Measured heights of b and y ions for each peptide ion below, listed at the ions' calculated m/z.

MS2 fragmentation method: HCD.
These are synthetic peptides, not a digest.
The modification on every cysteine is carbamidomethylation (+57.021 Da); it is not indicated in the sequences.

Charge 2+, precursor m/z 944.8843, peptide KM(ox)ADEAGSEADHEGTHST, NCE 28
276.138: 231 b(2)
344.156: 387 y(3)
462.202: 437 b(4)
502.226: 544 y(5)
591.244: 251 b(5)
662.281: 410 b(6)
768.327: 947 y(7)
841.839: 999 b(16)++
880.837: 552 y(17)++
885.355: 790 b(17)++
954.391: 274 y(9)
1298.524: 311 y(13)
1427.567: 334 y(14)

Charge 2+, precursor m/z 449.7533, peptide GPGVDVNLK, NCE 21
147.113: 58 y(1)
155.081: 261 b(2)
212.103: 149 b(3)
260.197: 28 y(2)
311.171: 220 b(4)
372.716: 16 y(7)++
374.240: 65 y(3)
421.243: 526 y(8)++
426.198: 60 b(5)
473.308: 142 y(4)
525.267: 10 b(6)
588.335: 784 y(5)
639.310: 6 b(7)
687.404: 156 y(6)
744.425: 999 y(7)
752.394: 26 b(8)

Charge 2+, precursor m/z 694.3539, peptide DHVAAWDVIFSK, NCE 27
147.113: 36 y(1)
234.145: 130 y(2)
253.093: 999 b(2)
352.162: 643 b(3)
381.213: 205 y(3)
398.175: 5 b(7)++
423.199: 205 b(4)
447.709: 14 b(8)++
494.236: 150 b(5)
494.297: 66 y(4)
504.251: 19 b(9)++
577.785: 4 b(10)++
593.366: 85 y(5)
621.301: 5 b(11)++
636.840: 121 y(11)++
680.315: 51 b(6)
708.393: 69 y(6)
795.342: 72 b(7)
894.472: 208 y(7)
965.509: 220 y(8)
1007.495: 94 b(9)
1036.546: 614 y(9)
1135.615: 335 y(10)
1154.563: 33 b(10)
1241.595: 7 b(11)

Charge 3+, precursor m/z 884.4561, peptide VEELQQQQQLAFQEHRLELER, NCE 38
175.119: 517 y(1)
229.118: 999 b(2)
304.162: 56 y(2)
358.161: 578 b(3)
408.240: 19 y(6)++
417.246: 188 y(3)
471.245: 76 b(4)
476.770: 163 y(7)++
541.291: 36 y(8)++
546.288: 57 y(4)
599.304: 18 b(5)
605.320: 72 y(9)++
659.372: 128 y(5)
678.855: 105 y(10)++
714.373: 197 y(11)++
727.362: 12 b(6)
770.915: 155 y(12)++
815.473: 10 y(6)
834.944: 124 y(13)++
898.974: 155 y(14)++
952.532: 71 y(7)
963.003: 166 y(15)++
1027.032: 175 y(16)++
1053.540: 10 b(17)++
1091.062: 107 y(17)++
1147.604: 68 y(18)++
1212.125: 52 y(19)++
1356.702: 11 y(10)
1427.739: 10 y(11)

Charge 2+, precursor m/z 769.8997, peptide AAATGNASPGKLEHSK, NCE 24
234.145: 220 y(2)
371.204: 261 y(3)
557.268: 243 b(7)
613.330: 343 y(5)
653.331: 298 b(14)++
663.344: 481 y(13)++
696.847: 660 b(15)++
698.863: 439 y(14)++
895.500: 999 y(8)
982.532: 596 y(9)
1053.569: 322 y(10)
1168.596: 460 b(13)
1224.633: 360 y(12)

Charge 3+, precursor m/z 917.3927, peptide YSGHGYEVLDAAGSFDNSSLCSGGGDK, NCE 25
147.113: 312 y(1)
433.204: 300 y(5)
520.236: 803 y(6)
561.249: 926 b(10)++
596.767: 681 b(11)++
632.286: 263 b(12)++
680.267: 900 y(7)
704.312: 206 b(14)++
744.307: 271 y(15)++
793.351: 450 y(8)
880.383: 999 y(9)
893.379: 609 b(8)
935.898: 289 b(18)++
967.415: 500 y(10)
1006.463: 565 b(9)
1081.458: 589 y(11)
1121.490: 346 b(10)
1192.527: 356 b(11)
1196.485: 864 y(12)
1263.564: 564 b(12)
1343.553: 417 y(13)
1430.585: 368 y(14)
1487.607: 597 y(15)

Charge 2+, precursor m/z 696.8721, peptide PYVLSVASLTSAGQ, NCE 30
147.076: 999 y(1)
204.098: 502 y(2)
261.123: 391 b(2)
275.135: 178 y(3)
360.192: 390 b(3)
362.167: 111 y(4)
463.215: 87 y(5)
473.276: 163 b(4)
560.308: 127 b(5)
659.376: 93 b(6)
730.413: 148 b(7)
817.445: 120 b(8)
1033.552: 77 y(11)

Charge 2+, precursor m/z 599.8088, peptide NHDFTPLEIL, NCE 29
132.102: 124 y(1)
245.186: 433 y(2)
252.109: 74 b(2)
308.130: 9 b(5)++
356.656: 261 b(6)++
367.136: 67 b(3)
374.229: 19 y(3)
413.198: 107 b(7)++
477.719: 202 b(8)++
514.204: 105 b(4)
534.261: 28 b(9)++
584.365: 48 y(5)
615.252: 539 b(5)
685.413: 5 y(6)
712.305: 11 b(6)
825.389: 270 b(7)
954.432: 999 b(8)
1067.516: 72 b(9)

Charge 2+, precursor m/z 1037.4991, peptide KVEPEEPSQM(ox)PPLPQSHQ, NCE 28
147.076: 18 y(1)
228.171: 21 b(2)
284.135: 155 y(2)
357.213: 406 b(3)
371.167: 165 y(3)
454.266: 16 b(4)
499.226: 25 y(4)
583.309: 109 b(5)
596.279: 999 y(5)
681.827: 101 y(12)++
709.363: 24 y(6)
712.351: 482 b(6)
739.863: 15 b(13)++
746.348: 17 y(13)++
806.416: 111 y(7)
809.404: 19 b(7)
859.396: 431 y(15)++
896.436: 42 b(8)
903.468: 984 y(8)
923.917: 155 y(16)++
964.465: 216 b(17)++
973.452: 103 y(17)++
1024.495: 85 b(9)
1050.504: 115 y(9)
1171.530: 318 b(10)
1178.562: 21 y(10)
1265.594: 17 y(11)
1268.583: 20 b(11)
1362.647: 262 y(12)
1478.720: 115 b(13)
1717.785: 13 y(15)

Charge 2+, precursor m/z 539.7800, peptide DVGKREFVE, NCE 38
148.060: 509 y(1)
215.103: 273 b(2)
247.129: 188 y(2)
272.124: 22 b(3)
278.664: 7 b(5)++
343.185: 38 b(6)++
404.222: 21 y(6)++
416.719: 63 b(7)++
432.732: 198 y(7)++
466.253: 34 b(8)++
482.267: 143 y(8)++
556.320: 44 b(5)
679.341: 150 y(5)
685.363: 91 b(6)
807.436: 81 y(6)
832.431: 173 b(7)
864.457: 999 y(7)
931.500: 49 b(8)
963.526: 9 y(8)

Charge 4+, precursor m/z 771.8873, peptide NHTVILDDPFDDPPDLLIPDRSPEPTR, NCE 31
175.119: 54 y(1)
252.109: 135 b(2)
353.157: 90 b(3)
373.219: 63 y(3)
421.728: 39 y(7)++
452.225: 158 b(4)
454.727: 31 b(8)++
527.767: 54 y(9)++
535.958: 30 y(14)+++
565.309: 237 b(5)
568.309: 296 y(15)+++
584.309: 58 y(10)++
599.315: 22 y(5)
634.301: 33 b(11)++
640.852: 40 y(11)++
678.393: 103 b(6)
686.347: 33 y(6)
697.394: 170 y(12)++
726.367: 55 y(19)+++
754.907: 66 y(13)++
793.420: 82 b(7)
803.433: 281 y(14)++
842.448: 45 y(7)
851.960: 999 y(15)++
908.447: 318 b(8)
909.473: 239 y(16)++
957.475: 35 y(8)
966.987: 110 y(17)++
1040.521: 61 y(18)++
1382.622: 38 b(12)